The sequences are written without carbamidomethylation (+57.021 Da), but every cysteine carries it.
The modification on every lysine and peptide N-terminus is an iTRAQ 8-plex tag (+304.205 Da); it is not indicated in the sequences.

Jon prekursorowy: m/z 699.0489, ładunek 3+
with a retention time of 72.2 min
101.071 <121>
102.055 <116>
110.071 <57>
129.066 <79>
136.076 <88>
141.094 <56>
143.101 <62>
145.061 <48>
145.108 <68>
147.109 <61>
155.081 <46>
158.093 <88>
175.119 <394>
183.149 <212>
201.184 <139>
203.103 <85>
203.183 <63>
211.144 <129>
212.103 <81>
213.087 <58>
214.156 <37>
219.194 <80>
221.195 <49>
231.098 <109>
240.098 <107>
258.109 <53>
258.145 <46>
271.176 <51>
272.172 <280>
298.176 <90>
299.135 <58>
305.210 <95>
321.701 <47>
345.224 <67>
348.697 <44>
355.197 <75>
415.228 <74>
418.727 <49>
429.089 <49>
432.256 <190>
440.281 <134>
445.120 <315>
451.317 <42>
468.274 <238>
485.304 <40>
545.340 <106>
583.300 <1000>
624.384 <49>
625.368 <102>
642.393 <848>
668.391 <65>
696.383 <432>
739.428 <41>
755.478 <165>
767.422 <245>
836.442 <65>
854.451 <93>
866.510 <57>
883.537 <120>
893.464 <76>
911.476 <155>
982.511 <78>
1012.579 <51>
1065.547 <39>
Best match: YDLASGATEQLPLSGLR, 0.99
Modified residues: only the fixed ones
Formula: C85[13C]7H151N24[15N]O30
Calculated monoisotopic mass: 2094.1264 Da
Stretches of unproven order: G15-L16
Peaks accounted for: {"175.119": "y1", "345.224": "y3", "432.256": "y4", "545.340": "y5", "642.393": "y6", "321.701": "y6++", "755.478": "y7", "883.537": "y8", "1012.579": "y9", "468.274": "b1", "583.300": "b2", "696.383": "b3", "767.422": "b4", "854.451": "b5", "911.476": "b6", "982.511": "b7", "158.093": "y1-NH3", "271.176": "y2-NH3", "415.228": "y4-NH3", "624.384": "y6-H2O", "625.368": "y6-NH3", "866.510": "y8-NH3", "836.442": "b5-H2O", "893.464": "b6-H2O", "1065.547": "b8-H2O", "440.281": "a1", "668.391": "a3", "739.428": "a4", "129.066": "GA internal", "145.061": "SG internal", "183.149": "LP-CO internal", "203.103": "TE-CO internal", "211.144": "LP internal", "213.087": "TE-H2O internal", "231.098": "TE internal", "240.098": "EQ-H2O internal", "258.109": "EQ internal", "258.145": "LSG internal", "298.176": "PLS internal", "355.197": "PLSG internal", "101.071": "imm. Q", "102.055": "imm. E", "136.076": "imm. Y", "305.210": "tag ion"}

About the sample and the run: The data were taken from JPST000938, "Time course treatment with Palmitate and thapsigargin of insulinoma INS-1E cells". In terms of species, the sample is from Rattus rattus. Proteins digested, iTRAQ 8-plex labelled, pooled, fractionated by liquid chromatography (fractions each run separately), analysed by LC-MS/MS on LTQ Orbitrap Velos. The sample: material: INS-1E insulinoma cells; strain: INS-1E. Protease used: trypsin. Precursors were fragmented using HCD; instrument: LTQ Orbitrap Velos.